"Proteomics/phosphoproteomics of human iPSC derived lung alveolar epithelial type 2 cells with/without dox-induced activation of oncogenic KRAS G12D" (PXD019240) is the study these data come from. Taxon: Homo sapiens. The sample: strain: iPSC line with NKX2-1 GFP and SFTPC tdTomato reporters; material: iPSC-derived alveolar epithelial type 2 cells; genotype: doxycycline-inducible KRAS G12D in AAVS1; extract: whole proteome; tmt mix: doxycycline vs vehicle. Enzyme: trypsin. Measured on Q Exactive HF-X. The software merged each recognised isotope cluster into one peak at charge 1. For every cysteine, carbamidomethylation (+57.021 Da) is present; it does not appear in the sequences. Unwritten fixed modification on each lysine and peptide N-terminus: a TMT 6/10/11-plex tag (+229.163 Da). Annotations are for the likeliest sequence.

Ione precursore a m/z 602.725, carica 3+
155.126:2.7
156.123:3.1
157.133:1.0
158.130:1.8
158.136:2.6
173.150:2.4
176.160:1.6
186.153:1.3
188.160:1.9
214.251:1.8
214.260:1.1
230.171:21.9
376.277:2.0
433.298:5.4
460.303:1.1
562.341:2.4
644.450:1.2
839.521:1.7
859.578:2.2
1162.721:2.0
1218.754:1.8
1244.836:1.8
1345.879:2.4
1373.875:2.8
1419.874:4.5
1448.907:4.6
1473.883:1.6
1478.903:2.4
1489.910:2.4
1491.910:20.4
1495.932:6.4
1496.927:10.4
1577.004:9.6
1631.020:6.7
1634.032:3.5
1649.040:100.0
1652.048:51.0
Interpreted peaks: 376.277 [y1 +K] | 433.298 [y2 +G] | 562.341 [y3 +E] | 460.303 [y4²⁺ +K] | 1162.721 [y7 +GSV] | 644.450 [b2 +GK] | 1244.836 [b6] | 1373.875 [b7 +E] | 1345.879 [a7] | 230.171 [cleaved tag]
Proposed peptide: GKGSVKEGK 90%
Mods: only the fixed ones; Chemical formula: C69[13C]16H148N16[15N]4O21; Monoisotopic mass: 1805.1546 Da; Explained intensity: 15%; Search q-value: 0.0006; Protein: Splicing factor 1 (SF1, Q15637); Position in protein: 179-187; Observed mass: 1805.153 Da